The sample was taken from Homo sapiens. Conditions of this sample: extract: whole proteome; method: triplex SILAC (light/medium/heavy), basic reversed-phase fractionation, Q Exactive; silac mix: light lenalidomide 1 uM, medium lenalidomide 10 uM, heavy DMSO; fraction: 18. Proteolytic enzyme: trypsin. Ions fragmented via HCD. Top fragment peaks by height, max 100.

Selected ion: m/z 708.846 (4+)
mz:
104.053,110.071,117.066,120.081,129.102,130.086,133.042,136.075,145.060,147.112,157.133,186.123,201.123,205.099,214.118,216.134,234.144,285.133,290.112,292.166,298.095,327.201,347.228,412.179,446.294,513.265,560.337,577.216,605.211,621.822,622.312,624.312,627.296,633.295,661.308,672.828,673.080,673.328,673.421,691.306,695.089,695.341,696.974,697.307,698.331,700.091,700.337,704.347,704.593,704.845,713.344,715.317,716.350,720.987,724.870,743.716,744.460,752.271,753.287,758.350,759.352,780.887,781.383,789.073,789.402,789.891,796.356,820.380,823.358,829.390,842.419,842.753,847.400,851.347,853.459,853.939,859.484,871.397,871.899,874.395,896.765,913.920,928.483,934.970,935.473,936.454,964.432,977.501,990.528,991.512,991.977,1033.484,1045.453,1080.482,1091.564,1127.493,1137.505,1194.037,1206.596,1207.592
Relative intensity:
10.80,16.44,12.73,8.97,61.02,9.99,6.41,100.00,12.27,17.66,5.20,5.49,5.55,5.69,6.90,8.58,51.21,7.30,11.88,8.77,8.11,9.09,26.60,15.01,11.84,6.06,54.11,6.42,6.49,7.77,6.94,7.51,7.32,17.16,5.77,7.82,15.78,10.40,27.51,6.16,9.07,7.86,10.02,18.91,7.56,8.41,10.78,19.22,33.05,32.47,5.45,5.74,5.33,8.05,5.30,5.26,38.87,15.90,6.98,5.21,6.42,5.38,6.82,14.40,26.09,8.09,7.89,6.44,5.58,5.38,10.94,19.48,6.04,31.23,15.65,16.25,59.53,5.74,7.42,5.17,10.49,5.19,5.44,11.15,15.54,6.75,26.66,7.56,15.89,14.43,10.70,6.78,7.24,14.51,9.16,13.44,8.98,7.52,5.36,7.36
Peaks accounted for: 147.112 -> y1, 234.144 -> y2, 347.228 -> y3, 446.294 -> y4, 560.337 -> y5, 673.421 -> y6, 744.460 -> y7, 859.484 -> y8, 990.528 -> y9, 1091.564 -> y10, 1206.596 -> y11, 724.870 -> y13^2+, 934.970 -> y16^2+, 991.512 -> y17^2+, 789.073 -> y20^3+, 842.419 -> y21^3+, 896.765 -> y22^3+, 672.828 -> y22^4+, 145.060 -> b2, 605.211 -> b5, 752.271 -> b6, 851.347 -> b7, 964.432 -> b8, 1127.493 -> b9, 871.397 -> b14^2+, 696.974 -> b17^3+, 1080.482 -> b18^2+, 758.350 -> b19^3+, 1194.037 -> b20^2+, 796.356 -> b20^3+, 829.390 -> b21^3+, 129.102 -> y1-H2O, 130.086 -> y1-NH3, 216.134 -> y2-H2O, 716.350 -> y13-NH3^2+, 780.887 -> y14-NH3^2+, 290.112 -> b3-H2O, 117.066 -> a2, 577.216 -> a5, 704.347 -> prec-H2O^4+, 704.593 -> prec-NH3^4+, 186.123 -> internal NV-CO, 201.123 -> internal LS, 214.118 -> internal NV, 285.133 -> internal HF, 292.166 -> internal YK, 298.095 -> internal C[Carbamidomethyl]H, 327.201 -> internal INV, 104.053 -> imm. M, 110.071 -> imm. H, 120.081 -> imm. F, 133.042 -> imm. C(cam), 136.075 -> imm. Y, 673.080 -> y22^4+ isotope, 673.328 -> y22^4+ 2nd isotope, 697.307 -> b17^3+ isotope, 704.845 -> prec-NH3^4+ isotope, 781.383 -> y14-NH3^2+ isotope, 789.402 -> y20^3+ isotope, 842.753 -> y21^3+ isotope, 871.899 -> b14^2+ isotope, 935.473 -> y16^2+ isotope, 1207.592 -> y11 isotope
What it could be:
- GSYC[Carbamidomethyl]HFVLYKENKDTMDAINVLSK, 0.99
Modified residues: carbamidomethylation on C4; Formula: C125H194N32O39S2; Share of listed intensity explained: 79%; Bonds covered: 20 of 23; Source protein: Pseudouridylate synthase 7 homolog (PUS7, Q96PZ0); Protein positions: 255-278; Species: Homo sapiens; Neutral mass: 2831.355 Da